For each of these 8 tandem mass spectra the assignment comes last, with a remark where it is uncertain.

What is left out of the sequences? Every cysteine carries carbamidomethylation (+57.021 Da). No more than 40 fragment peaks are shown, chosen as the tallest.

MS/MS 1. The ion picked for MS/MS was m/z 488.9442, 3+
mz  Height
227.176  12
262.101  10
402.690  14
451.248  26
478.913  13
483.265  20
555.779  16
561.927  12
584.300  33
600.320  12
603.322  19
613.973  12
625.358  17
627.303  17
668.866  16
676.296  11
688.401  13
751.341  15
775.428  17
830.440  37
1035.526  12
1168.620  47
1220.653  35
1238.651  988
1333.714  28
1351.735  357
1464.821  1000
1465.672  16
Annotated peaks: -
Best hit: no peptide assigned

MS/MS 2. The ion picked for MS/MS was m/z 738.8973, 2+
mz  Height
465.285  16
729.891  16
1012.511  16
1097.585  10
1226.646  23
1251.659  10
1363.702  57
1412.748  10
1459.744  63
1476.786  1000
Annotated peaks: [(1476.786, "parent"), (1363.702, "y10"), (1226.646, "y9"), (1012.511, "y8"), (729.891, "parent-H2O^2"), (465.285, "b3")]
Best hit: IHK(hib)NQFLEFSK (40%) or none of these (60%)

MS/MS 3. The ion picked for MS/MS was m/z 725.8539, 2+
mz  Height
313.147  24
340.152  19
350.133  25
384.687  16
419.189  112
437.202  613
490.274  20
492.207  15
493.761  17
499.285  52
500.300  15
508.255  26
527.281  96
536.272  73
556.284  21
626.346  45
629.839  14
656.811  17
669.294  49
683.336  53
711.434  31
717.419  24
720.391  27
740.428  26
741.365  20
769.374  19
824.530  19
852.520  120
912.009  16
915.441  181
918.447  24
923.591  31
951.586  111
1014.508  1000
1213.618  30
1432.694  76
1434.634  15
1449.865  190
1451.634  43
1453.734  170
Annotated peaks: [(1014.508, "b8"), (437.202, "y4"), (915.441, "b7"), (419.189, "y4-H2O"), (536.272, "y5"), (683.336, "y6"), (669.294, "b5"), (556.284, "b9^2"), (340.152, "y3"), (384.687, "b6^2")]
Best hit: HEGMK(hib)VFVPTGY (40%) or none of these (60%)

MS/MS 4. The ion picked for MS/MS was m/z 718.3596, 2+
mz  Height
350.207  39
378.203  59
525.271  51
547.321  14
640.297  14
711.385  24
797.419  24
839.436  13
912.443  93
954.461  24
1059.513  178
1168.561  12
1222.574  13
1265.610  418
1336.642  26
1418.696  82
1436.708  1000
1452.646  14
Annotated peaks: [(1265.610, "y10"), (1336.642, "y11"), (954.461, "y7"), (839.436, "y6"), (1168.561, "y9")]
Best hit: VAPDVDMK(hib)AFEK (25%) or VAPDVDMKAFEK(hib) (10%) or none of these (65%)

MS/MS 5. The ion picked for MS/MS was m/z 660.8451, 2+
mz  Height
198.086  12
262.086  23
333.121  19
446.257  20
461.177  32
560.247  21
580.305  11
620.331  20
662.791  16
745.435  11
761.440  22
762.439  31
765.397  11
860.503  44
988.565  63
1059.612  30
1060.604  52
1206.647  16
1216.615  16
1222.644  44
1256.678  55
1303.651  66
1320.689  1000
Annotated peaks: [(988.565, "y8"), (860.503, "y7"), (461.177, "b4"), (1059.612, "y9"), (262.086, "b2"), (761.440, "y6"), (560.247, "b5"), (446.257, "y4"), (333.121, "b3"), (1206.647, "y10"), (198.086, "b2-CH4SO")]
Best hit: NM(ox)AQVTK(hib)ALDK (85%) or none of these (15%)

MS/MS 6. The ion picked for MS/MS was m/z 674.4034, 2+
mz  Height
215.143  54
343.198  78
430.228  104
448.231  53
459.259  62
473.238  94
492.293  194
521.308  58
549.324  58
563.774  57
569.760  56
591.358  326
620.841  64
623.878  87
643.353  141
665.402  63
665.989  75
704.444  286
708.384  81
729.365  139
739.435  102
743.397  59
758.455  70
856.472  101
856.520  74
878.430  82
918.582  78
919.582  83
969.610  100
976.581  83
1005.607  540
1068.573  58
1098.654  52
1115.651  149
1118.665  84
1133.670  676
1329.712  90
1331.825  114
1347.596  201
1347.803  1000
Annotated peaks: [(1347.803, "parent"), (1133.670, "y9"), (1005.607, "y8"), (591.358, "y5"), (704.444, "y6"), (492.293, "y4"), (1115.651, "y9-H2O"), (430.228, "b4"), (739.435, "b6-H2O"), (969.610, "b8"), (623.878, "y10^2"), (919.582, "y7 M+1"), (918.582, "y7"), (343.198, "b3"), (856.520, "b7"), (665.402, "parent-H2O^2"), (215.143, "b2"), (1098.654, "b9-H2O")]
Best hit: TLQSK(hib)LVLFGR (90%)

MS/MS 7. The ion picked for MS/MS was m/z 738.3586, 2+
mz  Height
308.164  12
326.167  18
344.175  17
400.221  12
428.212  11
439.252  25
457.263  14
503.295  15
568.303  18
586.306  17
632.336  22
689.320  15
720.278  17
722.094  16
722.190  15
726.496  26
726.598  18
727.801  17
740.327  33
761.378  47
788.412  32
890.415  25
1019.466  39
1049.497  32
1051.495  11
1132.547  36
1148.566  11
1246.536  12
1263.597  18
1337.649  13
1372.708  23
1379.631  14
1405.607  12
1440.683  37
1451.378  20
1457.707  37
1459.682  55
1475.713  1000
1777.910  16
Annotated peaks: [(1475.713, "parent"), (761.378, "y6"), (1019.466, "y8"), (1132.547, "y9"), (890.415, "y7"), (439.252, "b3-H2O"), (632.336, "y5"), (326.167, "b2-H2O"), (568.303, "b4-H2O"), (344.175, "b2"), (586.306, "b4"), (503.295, "y4"), (457.263, "b3"), (308.164, "y5-NH3^2")]
Best hit: EK(hib)LEEEENLTR (85%) or none of these (15%)

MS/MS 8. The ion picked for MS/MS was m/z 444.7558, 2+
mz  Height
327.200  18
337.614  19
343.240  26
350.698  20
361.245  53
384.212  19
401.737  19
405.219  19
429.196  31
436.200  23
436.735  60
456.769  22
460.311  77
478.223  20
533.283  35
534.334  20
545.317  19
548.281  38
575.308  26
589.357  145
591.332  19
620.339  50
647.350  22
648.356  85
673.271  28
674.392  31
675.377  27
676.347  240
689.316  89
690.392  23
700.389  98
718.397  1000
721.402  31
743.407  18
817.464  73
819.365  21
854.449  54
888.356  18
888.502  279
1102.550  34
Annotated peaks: [(718.397, "y5"), (888.502, "parent"), (589.357, "y4"), (700.389, "y5-H2O"), (460.311, "y3"), (817.464, "y6"), (361.245, "y2"), (429.196, "b4"), (350.698, "y5-H2O^2")]
Best hit: AVEEVK(hib)K (65%) or AVEEVKK(hib) (25%)

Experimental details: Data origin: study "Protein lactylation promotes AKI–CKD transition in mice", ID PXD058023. Source species: Mus musculus. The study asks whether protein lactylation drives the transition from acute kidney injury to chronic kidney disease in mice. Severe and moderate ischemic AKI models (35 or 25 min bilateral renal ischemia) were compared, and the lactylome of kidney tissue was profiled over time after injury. Digestion was done with trypsin. Source instrument: timsTOF Pro. Charge deconvolution was applied to those fragments whose charge was readable.